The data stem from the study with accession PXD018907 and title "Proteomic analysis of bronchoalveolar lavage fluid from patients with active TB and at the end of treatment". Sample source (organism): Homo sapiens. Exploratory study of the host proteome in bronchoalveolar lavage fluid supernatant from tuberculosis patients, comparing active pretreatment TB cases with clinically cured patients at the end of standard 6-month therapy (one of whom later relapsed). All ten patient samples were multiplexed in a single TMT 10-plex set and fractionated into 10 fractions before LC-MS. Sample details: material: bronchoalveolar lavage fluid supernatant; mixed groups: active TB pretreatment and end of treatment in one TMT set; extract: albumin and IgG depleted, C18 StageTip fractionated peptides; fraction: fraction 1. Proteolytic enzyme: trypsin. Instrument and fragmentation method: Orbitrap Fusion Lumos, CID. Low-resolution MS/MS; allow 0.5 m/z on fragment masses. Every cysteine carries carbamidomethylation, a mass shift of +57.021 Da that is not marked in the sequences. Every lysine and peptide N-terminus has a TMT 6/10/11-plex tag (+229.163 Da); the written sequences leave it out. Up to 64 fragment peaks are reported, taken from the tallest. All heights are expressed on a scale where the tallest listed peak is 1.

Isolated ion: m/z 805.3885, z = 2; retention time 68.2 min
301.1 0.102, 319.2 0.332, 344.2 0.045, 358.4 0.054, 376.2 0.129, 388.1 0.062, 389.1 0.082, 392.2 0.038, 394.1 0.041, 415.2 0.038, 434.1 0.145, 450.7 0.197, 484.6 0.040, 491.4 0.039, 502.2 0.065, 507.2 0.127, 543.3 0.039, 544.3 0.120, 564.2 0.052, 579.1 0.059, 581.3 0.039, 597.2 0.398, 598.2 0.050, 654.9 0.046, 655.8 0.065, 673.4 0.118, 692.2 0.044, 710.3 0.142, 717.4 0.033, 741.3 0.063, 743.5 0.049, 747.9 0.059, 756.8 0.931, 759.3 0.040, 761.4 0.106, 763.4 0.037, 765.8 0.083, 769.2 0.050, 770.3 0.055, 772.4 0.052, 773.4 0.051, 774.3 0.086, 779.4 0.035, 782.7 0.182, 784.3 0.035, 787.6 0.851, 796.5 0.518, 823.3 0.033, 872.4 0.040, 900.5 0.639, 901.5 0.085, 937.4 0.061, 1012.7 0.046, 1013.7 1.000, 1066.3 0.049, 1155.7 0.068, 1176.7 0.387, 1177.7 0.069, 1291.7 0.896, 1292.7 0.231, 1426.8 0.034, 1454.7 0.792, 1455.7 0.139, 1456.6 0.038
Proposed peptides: {"NAEENLIYDYH": "99%"}
Molecular formula: C69[13C]4H105N16[15N]O24 | Theoretical neutral mass: 1608.7623 Da | Mass error: +0.1 ppm | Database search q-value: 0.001 | From protein: Transcobalamin-1 (TCN1, P20061) | Termini: one end was not made by the enzyme
Assigned peaks:
- y2-H2O, 301.1
- y2, 319.2
- b1, 344.2
- b2, 415.2
- y3, 434.1
- b3, 544.3
- y4, 597.2
- y4 M+1, 598.2
- b4, 673.4
- y5, 710.3
- b5-NH3, 770.3
- precursor-H2O++, 796.5
- y6, 823.3
- a6, 872.4
- b6, 900.5
- b6 M+1, 901.5
- y7, 937.4
- b7, 1013.7
- b8, 1176.7
- b8 M+1, 1177.7
- b9, 1291.7
- b9 M+1, 1292.7
- a10, 1426.8
- b10, 1454.7
- b10 M+1, 1455.7